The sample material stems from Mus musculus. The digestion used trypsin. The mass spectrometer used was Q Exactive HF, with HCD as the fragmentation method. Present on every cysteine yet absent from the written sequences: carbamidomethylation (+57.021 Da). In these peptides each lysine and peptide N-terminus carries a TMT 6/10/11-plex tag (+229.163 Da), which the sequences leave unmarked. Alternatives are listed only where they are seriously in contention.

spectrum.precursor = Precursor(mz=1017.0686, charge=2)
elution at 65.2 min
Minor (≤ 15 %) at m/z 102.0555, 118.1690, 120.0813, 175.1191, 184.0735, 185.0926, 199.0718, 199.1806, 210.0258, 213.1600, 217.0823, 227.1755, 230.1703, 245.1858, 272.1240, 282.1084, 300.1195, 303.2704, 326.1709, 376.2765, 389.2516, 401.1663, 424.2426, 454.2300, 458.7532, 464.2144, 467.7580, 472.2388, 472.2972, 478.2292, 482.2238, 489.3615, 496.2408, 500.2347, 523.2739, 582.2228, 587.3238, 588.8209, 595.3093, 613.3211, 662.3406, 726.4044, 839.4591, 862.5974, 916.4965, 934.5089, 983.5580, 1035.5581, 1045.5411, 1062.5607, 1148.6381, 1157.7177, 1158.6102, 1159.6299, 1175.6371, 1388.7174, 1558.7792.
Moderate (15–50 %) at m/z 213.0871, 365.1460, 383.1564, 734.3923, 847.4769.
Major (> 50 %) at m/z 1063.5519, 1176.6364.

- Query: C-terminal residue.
  Leucine or isoleucine, L/I.

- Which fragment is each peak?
  245.1858 = y2 | 472.2972 = b2 | 587.3238 = b3 | 734.3923 = b4 | 847.4769 = b5 | 934.5089 = b6 | 1063.5519 = b7 | 1176.6364 = b8 | 1388.7174 = b10 | 227.1755 = y2-H2O | 916.4965 = b6-H2O | 1045.5411 = b7-H2O | 1558.7792 = b12-H2O | 1035.5581 = a7 | 1148.6381 = a8 | 185.0926 = internal PD-CO | 199.0718 = internal SE-H2O | 213.0871 = internal PD | 213.1600 = internal VL | 217.0823 = internal SE | 282.1084 = internal PDS-H2O | 300.1195 = internal PDS | 326.1709 = internal LPD | 401.1663 = internal PDST | 500.2347 = internal PDSTV | 613.3211 = internal PDSTVL | 102.0555 = immonium E | 120.0813 = immonium F | 230.1703 = intact tag

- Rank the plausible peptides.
  IEDFLSELPDSTVLLL
Certainty: high, 99%

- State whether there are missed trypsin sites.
  None.